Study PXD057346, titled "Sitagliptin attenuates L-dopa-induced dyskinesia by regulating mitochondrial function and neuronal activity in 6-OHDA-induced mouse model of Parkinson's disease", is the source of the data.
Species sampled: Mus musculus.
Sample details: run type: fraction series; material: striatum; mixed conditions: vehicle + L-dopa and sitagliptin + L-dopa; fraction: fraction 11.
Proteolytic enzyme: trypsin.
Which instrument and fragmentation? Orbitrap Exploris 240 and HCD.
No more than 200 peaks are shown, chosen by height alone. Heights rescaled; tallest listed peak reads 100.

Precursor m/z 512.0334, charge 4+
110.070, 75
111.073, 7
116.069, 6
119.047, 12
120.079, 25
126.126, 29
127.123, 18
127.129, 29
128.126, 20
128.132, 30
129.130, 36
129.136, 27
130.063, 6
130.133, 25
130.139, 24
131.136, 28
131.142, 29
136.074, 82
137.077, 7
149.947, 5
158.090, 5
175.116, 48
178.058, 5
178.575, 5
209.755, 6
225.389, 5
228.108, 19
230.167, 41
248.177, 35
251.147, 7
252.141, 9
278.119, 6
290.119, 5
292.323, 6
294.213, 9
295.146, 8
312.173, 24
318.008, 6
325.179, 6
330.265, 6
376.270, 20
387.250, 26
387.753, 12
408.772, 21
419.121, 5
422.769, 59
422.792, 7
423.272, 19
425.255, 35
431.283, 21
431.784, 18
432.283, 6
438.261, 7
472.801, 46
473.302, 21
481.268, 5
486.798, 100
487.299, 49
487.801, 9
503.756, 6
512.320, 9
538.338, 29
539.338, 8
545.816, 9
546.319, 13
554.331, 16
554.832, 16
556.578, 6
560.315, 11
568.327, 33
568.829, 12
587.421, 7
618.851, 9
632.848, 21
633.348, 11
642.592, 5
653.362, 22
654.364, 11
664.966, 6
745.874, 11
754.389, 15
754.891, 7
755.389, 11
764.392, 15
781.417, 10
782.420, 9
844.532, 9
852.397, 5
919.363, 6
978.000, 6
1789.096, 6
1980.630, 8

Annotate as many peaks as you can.
- y1 +R, 175.116
- y2 +H, 312.173
- y3 +L, 425.255
- y4 +L, 538.338
- y5 +D, 653.362
- y6 +Q, 781.417
- b1 +[TMT6plex]-K[TMT6plex], 587.421
- b1^2+, 294.213
- b2^2+ +W, 387.250
- b3 +A, 844.532
- b3^2+, 422.769
- b4^2+ +Q, 486.798
- b5^2+ +Y, 568.327
- b6^2+ +E, 632.848
- b8^2+ +QD, 754.389
- y1-NH3, 158.090
- y2-NH3, 295.146
- y6-NH3, 764.392
- b8-NH3^2+, 745.874
- int LH, 251.147
- H immonium, 110.070
- Y immonium, 136.074
- tag ion, 230.167
- reporter ion, 126.126
- reporter ion, 127.123
- reporter ion, 127.129
- reporter ion, 128.126
- reporter ion, 128.132
- reporter ion, 129.130
- reporter ion, 129.136
- reporter ion, 130.133
- reporter ion, 130.139
- reporter ion, 131.136
- reporter ion, 131.142
- H immonium iso1, 111.073
- Y immonium iso1, 137.077
- b2^2+ iso1, 387.753
- b3^2+ iso1, 423.272
- b4^2+ iso1, 487.299
- b4^2+ iso2, 487.801
- y4 iso1, 539.338
- b5^2+ iso1, 568.829
- b6^2+ iso1, 633.348
- y5 iso1, 654.364
- b8^2+ iso1, 754.891
- b8^2+ iso2, 755.389
- y6 iso1, 782.420

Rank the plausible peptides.
[TMT6plex]-K[TMT6plex]WAQYEQDLLHR (99%)

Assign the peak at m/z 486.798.
It is b4^2+ at m/z 486.798: the first 4 residues (KWAQ), charge 2+.

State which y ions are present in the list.
y1, y2, y3, y4, y5 and y6.

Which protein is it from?
Protein phosphatase 1 regulatory inhibitor subunit 16B (Ppp1r16b, Q8VHQ3), residues 36 to 47.

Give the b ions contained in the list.
b1, b2, b3, b4, b5, b6 and b8.